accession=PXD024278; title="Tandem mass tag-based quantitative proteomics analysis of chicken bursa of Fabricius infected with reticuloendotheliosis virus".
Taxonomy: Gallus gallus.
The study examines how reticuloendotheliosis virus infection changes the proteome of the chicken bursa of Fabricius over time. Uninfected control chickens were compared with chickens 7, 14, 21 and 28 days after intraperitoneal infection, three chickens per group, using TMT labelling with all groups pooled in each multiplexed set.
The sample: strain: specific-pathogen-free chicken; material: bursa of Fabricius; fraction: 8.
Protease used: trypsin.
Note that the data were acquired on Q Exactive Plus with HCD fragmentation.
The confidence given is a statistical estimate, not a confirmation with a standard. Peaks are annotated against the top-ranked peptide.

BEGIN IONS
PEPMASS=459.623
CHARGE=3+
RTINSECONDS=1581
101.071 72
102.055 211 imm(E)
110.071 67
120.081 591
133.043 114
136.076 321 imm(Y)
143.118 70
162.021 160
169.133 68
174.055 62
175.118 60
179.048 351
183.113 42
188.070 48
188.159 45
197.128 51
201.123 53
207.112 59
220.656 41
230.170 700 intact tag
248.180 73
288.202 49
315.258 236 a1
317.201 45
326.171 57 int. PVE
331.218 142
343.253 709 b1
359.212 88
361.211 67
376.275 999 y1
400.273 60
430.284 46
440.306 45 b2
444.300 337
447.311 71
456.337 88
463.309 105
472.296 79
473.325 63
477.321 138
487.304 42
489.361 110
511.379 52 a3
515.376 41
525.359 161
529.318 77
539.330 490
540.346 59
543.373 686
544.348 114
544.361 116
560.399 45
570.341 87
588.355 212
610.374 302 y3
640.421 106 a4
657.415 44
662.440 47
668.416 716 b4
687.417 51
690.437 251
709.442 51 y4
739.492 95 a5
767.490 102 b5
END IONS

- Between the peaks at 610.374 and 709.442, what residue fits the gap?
  Taking the difference yields 99.068, in agreement with valine (V), residue mass 99.068.

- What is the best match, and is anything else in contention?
  (tmt)-IPVEVAYK(tmt)
Conf.: confident
Competing matches: none

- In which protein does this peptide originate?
  Epiplakin 1 (LOC121109863, A0A8V0XU44), residues 782 to 789.

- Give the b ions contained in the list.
  b1, b2, b4 and b5.

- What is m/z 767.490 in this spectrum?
  m/z 767.490, ion b5, the first 5 residues (IPVEV), charge 1+.